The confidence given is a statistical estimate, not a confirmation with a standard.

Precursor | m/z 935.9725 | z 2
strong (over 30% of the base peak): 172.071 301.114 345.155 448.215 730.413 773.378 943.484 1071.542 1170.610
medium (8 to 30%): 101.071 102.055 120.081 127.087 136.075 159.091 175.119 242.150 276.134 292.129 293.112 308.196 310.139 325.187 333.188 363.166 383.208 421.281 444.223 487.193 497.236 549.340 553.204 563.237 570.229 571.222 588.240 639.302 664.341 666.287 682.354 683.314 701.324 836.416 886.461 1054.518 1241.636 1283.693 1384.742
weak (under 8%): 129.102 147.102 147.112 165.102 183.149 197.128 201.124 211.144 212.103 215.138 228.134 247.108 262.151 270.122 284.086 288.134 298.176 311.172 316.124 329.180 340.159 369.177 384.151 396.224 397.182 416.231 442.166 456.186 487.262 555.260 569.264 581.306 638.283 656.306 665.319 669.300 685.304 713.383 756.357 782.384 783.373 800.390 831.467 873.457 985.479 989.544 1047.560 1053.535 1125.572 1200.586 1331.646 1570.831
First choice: NGEWTIVQGLPIDDASR
Posterior probability: 99%
Mods: none
Theoretical neutral mass: 1869.9221 Da
Mass error: +4.5 ppm
Share of listed intensity explained: 57%
Backbone bonds with an ion: 14 of 16
Ion assignments: 101.071 -> imm(Q), 102.055 -> imm(E), 159.091 -> imm(W), 172.071 -> b2, 175.119 -> y1, 183.149 -> internal-LP-CO, 197.128 -> internal-TI-H2O, 211.144 -> internal-LP, 215.138 -> internal-TI, 228.134 -> internal-VQ, 262.151 -> y2, 270.122 -> internal-WT-H2O, 284.086 -> b3-NH3, 288.134 -> internal-WT, 301.114 -> b3, 333.188 -> y3, 396.224 -> internal-QGLP, 448.215 -> y4, 487.193 -> b4, 563.237 -> y5, 570.229 -> b5-H2O, 588.240 -> b5, 683.314 -> b6-H2O, 701.324 -> b6, 756.357 -> y7-NH3, 773.378 -> y7, 782.384 -> b7-H2O, 783.373 -> b7-NH3, 800.390 -> b7, 886.461 -> y8, 943.484 -> y9, 985.479 -> b9, 1053.535 -> y10-H2O, 1054.518 -> y10-NH3, 1071.542 -> y10, 1170.610 -> y11, 1283.693 -> y12, 1384.742 -> y13, 1570.831 -> y14

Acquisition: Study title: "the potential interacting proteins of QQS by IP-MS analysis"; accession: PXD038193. Material from Arabidopsis thaliana was analysed. Anthers at flower stages 12-15 were collected; proteins were immunoprecipitated via the FLAG or GFP tag and analysed by LC-MS/MS on an LTQ instrument. The sample: material: anthers; time: flower stage 12-15; genotype: wild type; extract: anti-FLAG immunoprecipitation. Protease used: trypsin. Mass spectrometer LTQ, fragmentation HCD.